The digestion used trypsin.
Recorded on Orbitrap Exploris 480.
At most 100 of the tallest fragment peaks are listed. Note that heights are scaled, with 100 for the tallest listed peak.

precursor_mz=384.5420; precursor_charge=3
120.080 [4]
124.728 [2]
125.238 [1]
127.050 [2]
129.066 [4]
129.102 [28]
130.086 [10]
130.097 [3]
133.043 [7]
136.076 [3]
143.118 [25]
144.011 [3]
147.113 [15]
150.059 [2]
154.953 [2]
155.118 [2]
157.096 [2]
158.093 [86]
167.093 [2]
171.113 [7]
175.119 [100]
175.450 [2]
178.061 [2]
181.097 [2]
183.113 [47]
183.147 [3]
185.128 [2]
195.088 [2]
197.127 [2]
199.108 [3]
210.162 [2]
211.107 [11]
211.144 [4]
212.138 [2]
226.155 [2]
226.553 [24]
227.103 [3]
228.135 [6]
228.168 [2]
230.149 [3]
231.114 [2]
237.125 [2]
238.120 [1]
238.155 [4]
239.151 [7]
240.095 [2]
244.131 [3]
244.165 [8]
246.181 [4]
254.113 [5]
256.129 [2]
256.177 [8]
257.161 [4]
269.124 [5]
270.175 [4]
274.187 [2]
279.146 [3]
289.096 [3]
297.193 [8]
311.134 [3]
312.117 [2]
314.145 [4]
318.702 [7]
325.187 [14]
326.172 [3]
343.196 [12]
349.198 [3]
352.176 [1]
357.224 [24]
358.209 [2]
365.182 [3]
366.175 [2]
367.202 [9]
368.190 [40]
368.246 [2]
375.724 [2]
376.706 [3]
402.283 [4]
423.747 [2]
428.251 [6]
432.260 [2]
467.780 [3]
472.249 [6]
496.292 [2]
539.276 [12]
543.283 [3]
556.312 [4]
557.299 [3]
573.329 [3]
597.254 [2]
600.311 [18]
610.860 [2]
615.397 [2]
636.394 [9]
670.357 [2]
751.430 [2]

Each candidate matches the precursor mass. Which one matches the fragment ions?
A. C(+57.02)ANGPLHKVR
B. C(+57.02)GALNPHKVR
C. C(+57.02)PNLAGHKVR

Option: B; peptide: C(+57.02)GALNPHKVR. Matched b and y fragment ions: 5 for A, 11 for B and 5 for C.

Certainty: 99%
Ion assignments:
- y1, 175.119
- y2, 274.187
- y3, 402.283
- y4++, 270.175
- y5, 636.394
- y5++, 318.702
- y6++, 375.724
- y7++, 432.260
- y8++, 467.780
- y9++, 496.292
- b3, 289.096
- y1-NH3, 158.093
- y2-H2O, 256.177
- y2-NH3, 257.161
- y7-NH3++, 423.747
- a1, 133.043
- int. LNP, 325.187